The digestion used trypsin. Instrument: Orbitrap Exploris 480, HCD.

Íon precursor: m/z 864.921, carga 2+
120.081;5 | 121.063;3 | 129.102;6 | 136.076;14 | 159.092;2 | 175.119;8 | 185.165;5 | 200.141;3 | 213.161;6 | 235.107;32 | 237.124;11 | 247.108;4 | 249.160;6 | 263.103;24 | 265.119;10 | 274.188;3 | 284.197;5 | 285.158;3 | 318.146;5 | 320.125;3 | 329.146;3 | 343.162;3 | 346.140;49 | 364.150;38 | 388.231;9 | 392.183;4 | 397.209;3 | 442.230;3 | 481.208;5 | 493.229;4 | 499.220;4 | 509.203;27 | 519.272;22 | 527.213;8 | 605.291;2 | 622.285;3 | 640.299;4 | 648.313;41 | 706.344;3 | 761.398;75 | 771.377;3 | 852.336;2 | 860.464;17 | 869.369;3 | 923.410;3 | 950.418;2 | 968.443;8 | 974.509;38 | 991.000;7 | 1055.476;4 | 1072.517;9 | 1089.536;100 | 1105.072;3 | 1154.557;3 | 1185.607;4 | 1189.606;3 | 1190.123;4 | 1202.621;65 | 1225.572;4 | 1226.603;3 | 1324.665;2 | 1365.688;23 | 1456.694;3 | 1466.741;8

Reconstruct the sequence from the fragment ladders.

Taking the precursor at m/z 864.921 with its charge of 2+, we get a neutral mass of 1727.827 Da.

The y series is read from the C-terminus and starts from water plus a proton (19.018):
y1 175.119: +156.101 = R
y2 274.188: +99.069 = V
y3 388.231: +114.043 = N
y4 519.272: +131.041 = M
y5 648.313: +129.041 = E
y6 761.398: +113.085 = L/I
y7 860.464: +99.066 = V
y8 974.509: +114.045 = N
y9 1089.536: +115.027 = D
y10 1202.621: +113.085 = L/I
y11 1365.688: +163.067 = Y
y12 1466.741: +101.053 = T
Last y ion to MH+: 262.09 = a gap consistent with D + F, or M + M

b series from the N-terminal end, starting value H+ (1.007):
b2 263.103: +262.096 = a gap consistent with D + F, or M + M
b3 364.150: +101.047 = T
b4 527.213: +163.063 = Y
b5 640.299: +113.086 = L/I
b7 869.369: +229.070 = a gap consistent with D + N
b8 968.443: +99.074 = V

What the steps support is <262.096>TYLDNVLEMNVR; they leave the rest open. L = Leu or Ile.

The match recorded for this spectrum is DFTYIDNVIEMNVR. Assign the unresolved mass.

262.096 Da is DF, whose residues add up to 262.095.
Whole peptide: calculated 1727.819 Da, measured 1727.827.

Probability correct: 99%
Ions assigned:
- 175.119: y1
- 274.188: y2
- 388.231: y3
- 519.272: y4
- 648.313: y5
- 761.398: y6
- 860.464: y7
- 974.509: y8
- 1089.536: y9
- 1202.621: y10
- 1365.688: y11
- 1466.741: y12
- 263.103: b2
- 364.150: b3
- 527.213: b4
- 640.299: b5
- 869.369: b7
- 968.443: b8
- 1072.517: y9-NH3
- 346.140: b3-H2O
- 509.203: b4-H2O
- 622.285: b5-H2O
- 852.336: b7-NH3
- 950.418: b8-H2O
- 235.107: a2
- 499.220: a4
- 185.165: int(VI-CO)
- 213.161: int(VI)
- 237.124: int(TY-CO)
- 247.108: int(TY-H2O)
- 265.119: int(TY)
- 329.146: int(DNV)
- 343.162: int(IDN)
- 392.183: int(YID)
- 442.230: int(IDNV)
- 493.229: int(TYID)
- 120.081: immonium F
- 136.076: immonium Y